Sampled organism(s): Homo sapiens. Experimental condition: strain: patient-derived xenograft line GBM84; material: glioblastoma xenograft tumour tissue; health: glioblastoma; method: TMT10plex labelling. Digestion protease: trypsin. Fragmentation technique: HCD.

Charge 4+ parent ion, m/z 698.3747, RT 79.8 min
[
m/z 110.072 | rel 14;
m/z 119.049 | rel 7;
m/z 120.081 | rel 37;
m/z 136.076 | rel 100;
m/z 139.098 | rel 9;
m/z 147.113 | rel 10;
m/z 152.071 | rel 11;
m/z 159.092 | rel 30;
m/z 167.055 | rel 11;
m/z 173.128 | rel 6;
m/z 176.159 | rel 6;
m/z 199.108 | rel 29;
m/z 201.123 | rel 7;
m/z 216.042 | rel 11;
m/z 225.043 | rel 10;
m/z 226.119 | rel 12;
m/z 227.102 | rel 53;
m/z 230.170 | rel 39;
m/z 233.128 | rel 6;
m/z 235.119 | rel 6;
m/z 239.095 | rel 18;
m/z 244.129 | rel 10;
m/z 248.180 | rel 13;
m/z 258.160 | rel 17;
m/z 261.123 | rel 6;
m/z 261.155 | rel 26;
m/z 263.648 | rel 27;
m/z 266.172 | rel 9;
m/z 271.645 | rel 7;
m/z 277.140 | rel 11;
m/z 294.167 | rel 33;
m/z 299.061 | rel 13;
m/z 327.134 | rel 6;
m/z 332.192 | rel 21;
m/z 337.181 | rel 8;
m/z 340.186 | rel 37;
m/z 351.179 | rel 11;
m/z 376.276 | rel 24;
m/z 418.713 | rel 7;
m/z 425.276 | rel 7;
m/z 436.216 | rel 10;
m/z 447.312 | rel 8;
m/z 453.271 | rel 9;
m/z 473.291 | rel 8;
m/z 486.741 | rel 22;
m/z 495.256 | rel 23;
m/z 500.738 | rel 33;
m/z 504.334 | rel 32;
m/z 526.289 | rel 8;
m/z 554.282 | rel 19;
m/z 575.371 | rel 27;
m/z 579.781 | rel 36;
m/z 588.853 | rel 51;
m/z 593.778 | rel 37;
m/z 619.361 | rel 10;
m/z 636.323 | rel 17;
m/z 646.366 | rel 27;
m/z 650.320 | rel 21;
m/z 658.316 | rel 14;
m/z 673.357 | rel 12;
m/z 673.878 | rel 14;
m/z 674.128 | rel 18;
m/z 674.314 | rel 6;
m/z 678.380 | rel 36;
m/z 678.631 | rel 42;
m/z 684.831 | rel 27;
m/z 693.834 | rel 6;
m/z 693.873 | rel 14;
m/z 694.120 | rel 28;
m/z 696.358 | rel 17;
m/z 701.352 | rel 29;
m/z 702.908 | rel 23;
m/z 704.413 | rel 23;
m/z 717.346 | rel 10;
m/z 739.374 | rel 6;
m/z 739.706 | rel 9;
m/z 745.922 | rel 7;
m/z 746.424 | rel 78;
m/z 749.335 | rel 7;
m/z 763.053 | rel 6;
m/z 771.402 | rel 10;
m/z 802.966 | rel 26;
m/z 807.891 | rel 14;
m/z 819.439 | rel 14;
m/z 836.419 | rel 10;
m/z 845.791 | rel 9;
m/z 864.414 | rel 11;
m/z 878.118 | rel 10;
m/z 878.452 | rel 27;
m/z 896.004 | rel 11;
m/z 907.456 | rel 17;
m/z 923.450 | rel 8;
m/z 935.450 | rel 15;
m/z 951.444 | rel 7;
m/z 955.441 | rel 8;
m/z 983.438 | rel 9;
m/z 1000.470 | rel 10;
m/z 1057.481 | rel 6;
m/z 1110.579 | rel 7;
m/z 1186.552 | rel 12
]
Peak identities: {"376.276": "y1", "447.312": "y2", "504.334": "y3", "575.371": "y4", "704.413": "y5", "819.439": "y6", "588.853": "y7++", "646.366": "y8++", "702.908": "y9++", "746.424": "y10++", "802.966": "y11++", "896.004": "y12++", "258.160": "b2++", "436.216": "b4++", "1000.470": "b5", "500.738": "b5++", "1186.552": "b6", "593.778": "b6++", "650.320": "b7++", "693.834": "b8++", "807.891": "b10++", "696.358": "b12+++", "739.374": "b13+++", "763.053": "b14+++", "983.438": "b5-NH3", "684.831": "b8-H2O++", "673.878": "prec-H3PO4++++", "693.873": "prec-H2O++++", "694.120": "prec-NH3++++", "173.128": "int IS-CO", "201.123": "int IS", "473.291": "int DK[TMT6plex]", "136.076": "Imm-Y", "159.092": "Imm-W", "216.042": "Imm-Y(ph)", "230.170": "tag ion", "674.128": "prec-H3PO4++++ isotope", "739.706": "b13+++ isotope"}
Peptide call: [TMT6plex]-ERLY[Phospho]EWISIDK[TMT6plex]DEAGAK[TMT6plex]
Probability correct: 99%
PTMs: a TMT 6/10/11-plex tag on the N-terminus, phosphorylation on Y4, a TMT 6/10/11-plex tag on K11 and a TMT 6/10/11-plex tag on K17 | Theoretical neutral mass: 2789.4609 Da | Error: +3.1 ppm | Share of listed intensity explained: 47% | Bond coverage: 14 of 16 | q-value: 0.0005 | Taxon: Homo sapiens | Neutral mass: 2789.470 Da | Order not fixed by the main ion series: E1-R2, L3-Y4